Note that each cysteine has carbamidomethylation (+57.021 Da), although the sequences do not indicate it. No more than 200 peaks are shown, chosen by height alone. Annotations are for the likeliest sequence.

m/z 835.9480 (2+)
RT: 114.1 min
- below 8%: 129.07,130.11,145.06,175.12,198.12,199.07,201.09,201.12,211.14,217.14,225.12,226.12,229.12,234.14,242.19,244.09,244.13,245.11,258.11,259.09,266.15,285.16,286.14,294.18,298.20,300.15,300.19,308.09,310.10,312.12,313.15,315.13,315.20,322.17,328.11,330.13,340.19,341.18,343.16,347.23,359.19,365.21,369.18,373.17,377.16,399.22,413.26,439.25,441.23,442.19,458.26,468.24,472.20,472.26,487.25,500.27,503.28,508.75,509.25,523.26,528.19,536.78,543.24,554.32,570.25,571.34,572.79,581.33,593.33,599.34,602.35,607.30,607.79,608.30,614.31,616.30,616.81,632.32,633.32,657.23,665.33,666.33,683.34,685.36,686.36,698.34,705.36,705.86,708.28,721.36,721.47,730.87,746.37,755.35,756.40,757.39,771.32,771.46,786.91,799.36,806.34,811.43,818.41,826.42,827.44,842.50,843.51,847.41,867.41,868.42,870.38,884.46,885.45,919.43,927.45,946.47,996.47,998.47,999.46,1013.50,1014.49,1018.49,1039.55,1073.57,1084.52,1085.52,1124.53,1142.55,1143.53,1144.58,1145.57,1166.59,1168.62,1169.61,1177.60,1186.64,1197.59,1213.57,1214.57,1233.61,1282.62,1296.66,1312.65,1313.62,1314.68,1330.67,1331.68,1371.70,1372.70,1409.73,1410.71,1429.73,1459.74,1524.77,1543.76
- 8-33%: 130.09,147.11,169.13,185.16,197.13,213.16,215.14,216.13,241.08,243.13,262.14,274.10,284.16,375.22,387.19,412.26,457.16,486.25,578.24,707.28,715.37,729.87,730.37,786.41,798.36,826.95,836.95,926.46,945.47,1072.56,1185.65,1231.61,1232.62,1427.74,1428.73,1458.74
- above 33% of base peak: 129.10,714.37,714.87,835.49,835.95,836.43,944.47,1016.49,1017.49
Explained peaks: 147.11 (y1), 262.14 (y2), 375.22 (y3), 503.28 (y4), 632.32 (y5), 847.41 (y7), 944.47 (y8), 1072.56 (y9), 536.78 (y9²⁺), 1185.65 (y10), 593.33 (y10²⁺), 1314.68 (y11), 1371.70 (y12), 1458.74 (y13), 729.87 (y13²⁺), 786.41 (y14²⁺), 213.16 (b2), 300.19 (b3), 486.25 (b5), 599.34 (b6), 1168.62 (b11), 1296.66 (b12), 1409.73 (b13), 1524.77 (b14), 129.10 (y1-H2O), 130.09 (y1-NH3), 244.13 (y2-H2O), 245.11 (y2-NH3), 614.31 (y5-H2O), 926.46 (y8-H2O), 721.36 (y13-NH3²⁺), 468.24 (b5-H2O), 581.33 (b6-H2O), 185.16 (a2), 458.26 (a5), 571.34 (a6), 826.95 (p-H2O²⁺), 835.95 (p²⁺), 274.10 (internal SGE), 300.15 (internal GEL), 313.15 (internal PSQ), 387.19 (internal LSGE), 442.19 (internal PSQE), 570.25 (internal PSQEQ), 683.34 (internal PSQEQL), 130.11 (y1-H2O M+1), 487.25 (b5 M+1), 730.37 (y13²⁺ M+1), 730.87 (y13²⁺ M+2), 786.91 (y14²⁺ M+1), 927.45 (y8-H2O M+1), 945.47 (y8 M+1), 946.47 (y8 M+2), 1073.57 (y9 M+1), 1372.70 (y12 M+1), 1459.74 (y13 M+1)
Sequences that fit:
#1 VLSGELKPSQEQLDK: 0.99
Theoretical neutral mass: 1669.8887 Da
Precursor error: -4.3 ppm
Explained intensity: 39%
Backbone bonds with an ion: 13 of 14
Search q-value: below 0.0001
Organism: Danio rerio
Order not fixed by the main ion series: S9-Q10
Probable second peptide in the scan: EIPVSKPLVESNDDK (2+, m/z 835.44): 243.13 (b2), 340.19 (b3), 377.16 (y3), 439.25 (b4), 578.24 (y5), 707.28 (y6), 919.43 (y8), 1016.49 (y9), 1144.58 (y10), 1231.61 (y11), 1427.74 (y13)

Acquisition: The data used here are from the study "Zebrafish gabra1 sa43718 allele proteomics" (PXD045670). The sample analysed here came from Danio rerio. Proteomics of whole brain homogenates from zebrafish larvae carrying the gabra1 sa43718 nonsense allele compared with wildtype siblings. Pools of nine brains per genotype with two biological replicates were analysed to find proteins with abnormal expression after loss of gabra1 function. Conditions of this sample: material: whole brain homogenate. Proteolysis: trypsin. Instrument = Q Exactive.